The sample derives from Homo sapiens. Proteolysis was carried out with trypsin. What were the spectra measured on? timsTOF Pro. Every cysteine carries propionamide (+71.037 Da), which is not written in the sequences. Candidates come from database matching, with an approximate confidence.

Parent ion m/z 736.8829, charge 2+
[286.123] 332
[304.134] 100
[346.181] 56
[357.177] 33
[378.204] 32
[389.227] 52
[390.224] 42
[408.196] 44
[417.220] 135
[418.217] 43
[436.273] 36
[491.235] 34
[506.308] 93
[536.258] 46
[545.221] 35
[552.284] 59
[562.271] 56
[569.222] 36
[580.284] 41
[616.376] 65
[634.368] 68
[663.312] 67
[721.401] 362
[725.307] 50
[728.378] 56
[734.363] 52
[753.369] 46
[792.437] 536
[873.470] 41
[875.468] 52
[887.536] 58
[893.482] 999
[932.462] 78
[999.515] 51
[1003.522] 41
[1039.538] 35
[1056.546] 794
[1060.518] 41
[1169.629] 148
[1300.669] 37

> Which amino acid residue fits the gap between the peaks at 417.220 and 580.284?
The peaks are 163.064 apart, matching tyrosine (Y) with residue mass 163.063.

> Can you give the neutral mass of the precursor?
The calculation (m/z − 1.00728) × 2 returns 1471.751 Da.

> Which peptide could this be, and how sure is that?
1) ATMLYTASQAFLR, probability 99%

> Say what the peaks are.
893.48 (y8), 1056.55 (y9), 792.44 (y7), 721.40 (y6), 286.12 (b3-H2O), 1169.63 (y10), 417.22 (b4), 304.13 (b3), 506.31 (y4), 634.37 (y5), 663.31 (b6-H2O), 552.28 (a5), 346.18 (internal TML), 562.27 (b5-H2O), 728.38 (precursor-NH3²⁺), 734.36 (b7-H2O), 875.47 (y8-H2O), 408.20 (internal MLY), 580.28 (b5), 1300.67 (y11), 378.20 (internal LYT)

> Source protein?
Catenin alpha-2 (CTNNA2, P26232), residues 217 to 229.

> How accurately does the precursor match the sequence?
Against the calculated m/z of 736.8819, the error is +1.3 ppm.